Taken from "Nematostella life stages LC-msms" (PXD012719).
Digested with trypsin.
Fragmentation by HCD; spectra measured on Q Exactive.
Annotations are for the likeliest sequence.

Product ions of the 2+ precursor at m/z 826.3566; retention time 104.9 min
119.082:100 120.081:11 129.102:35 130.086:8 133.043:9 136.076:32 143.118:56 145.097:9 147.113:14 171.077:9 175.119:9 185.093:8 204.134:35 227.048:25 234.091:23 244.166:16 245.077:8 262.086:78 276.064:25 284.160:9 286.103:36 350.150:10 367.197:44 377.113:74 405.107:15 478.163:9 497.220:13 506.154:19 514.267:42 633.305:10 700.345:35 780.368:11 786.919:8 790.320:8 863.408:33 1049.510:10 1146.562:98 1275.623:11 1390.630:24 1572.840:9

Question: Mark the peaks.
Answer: 147.113 y1, 204.134 y2, 367.197 y3, 514.267 y4, 700.345 y5, 863.408 y6, 1049.510 y8, 1146.562 y9, 1390.630 y11, 262.086 b2, 377.113 b3, 506.154 b4, 129.102 y1-H2O, 130.086 y1-NH3, 234.091 a2, 478.163 a4, 185.093 internal PS, 245.077 internal DE, 276.064 internal C(cam)D, 284.160 internal PSV, 350.150 internal YW, 405.107 internal C(cam)DE, 497.220 internal YWF, 633.305 internal PSVYW, 780.368 internal PSVYWF, 120.081 imm F, 133.043 imm C(cam), 136.076 imm Y

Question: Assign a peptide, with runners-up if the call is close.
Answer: TC(cam)DEPSVYWFYGK
Estimated confidence: 99%
Also possible: none in contention

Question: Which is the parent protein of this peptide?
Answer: Phospholipase A2-like central domain-containing protein (NEMVEDRAFT_v1g111416, A7SAU9), residues 80 to 92.